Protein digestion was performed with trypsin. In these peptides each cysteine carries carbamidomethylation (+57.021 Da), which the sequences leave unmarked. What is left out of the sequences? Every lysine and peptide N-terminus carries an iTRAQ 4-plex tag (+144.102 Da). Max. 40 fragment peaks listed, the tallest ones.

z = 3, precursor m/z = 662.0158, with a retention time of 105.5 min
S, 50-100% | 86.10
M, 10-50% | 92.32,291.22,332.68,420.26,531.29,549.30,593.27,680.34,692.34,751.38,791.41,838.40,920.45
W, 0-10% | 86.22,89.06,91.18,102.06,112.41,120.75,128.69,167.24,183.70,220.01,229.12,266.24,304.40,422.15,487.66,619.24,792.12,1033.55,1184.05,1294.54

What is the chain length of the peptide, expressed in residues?
15 residues.

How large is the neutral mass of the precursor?
It comes to 1983.026 Da, via (m/z − 1.00728) × 3.

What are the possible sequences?
SVM[+15.9949]DVVELISAMEEK
Confidence in the match: 99%
Alternatives: none

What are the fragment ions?
291.22 -> y1; 420.26 -> y2; 549.30 -> y3; 680.34 -> y4; 751.38 -> y5; 838.40 -> y6; 593.27 -> b4; 692.34 -> b5; 791.41 -> b6; 920.45 -> b7; 1033.55 -> b8; 531.29 -> y3-H2O; 229.12 -> internal VE; 86.10 -> Imm-L/I; 102.06 -> Imm-E

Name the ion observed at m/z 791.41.
The peak at m/z 791.41 comes from b6, that is, the first 6 residues (SVMDVV), charge 1+.